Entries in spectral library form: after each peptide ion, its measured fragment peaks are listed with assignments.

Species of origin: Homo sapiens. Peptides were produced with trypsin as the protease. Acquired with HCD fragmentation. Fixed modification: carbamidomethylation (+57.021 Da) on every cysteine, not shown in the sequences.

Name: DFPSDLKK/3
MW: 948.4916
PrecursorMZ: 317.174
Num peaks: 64
120.082 33 Imm-F
129.103 43 y1-H2O
130.066 7
130.087 10 y1-NH3
147.114 13 y1
157.098 7 internal-PS-CO
172.077 5
175.088 20
175.120 4
185.094 5 internal-PS
190.088 7
194.651 8 y3++
197.130 2
200.072 2
203.068 1 internal-SD
212.986 6
213.994 24
217.099 10
218.083 3
230.997 4
232.005 15
232.063 5
235.110 100 a2
242.001 8
242.189 7 internal-LK
245.094 2 b2-H2O
254.014 3
255.993 55
257.199 3 y2-H2O
260.199 2
263.105 4 b2
271.016 2
271.999 2
272.024 10
275.210 9 y2
282.111 6 internal-PSD-H2O
284.012 3
289.027 6
295.682 4 y5++
297.125 1
299.996 2
300.121 23 internal-PSD
306.163 2
308.160 2
323.704 2
335.203 7 y6-H2O++
344.208 42 y6++
377.200 2
378.203 2
379.197 3
385.211 6
388.295 11 y3
393.253 6
413.206 5 internal-PSDL
462.260 2
492.323 2
503.323 6 y4
541.304 2 internal-PSDLK
559.314 4
572.344 4 y5-H2O
573.340 2
590.356 36 y5
600.342 2
687.410 1 y6
Confidence: confident, 99%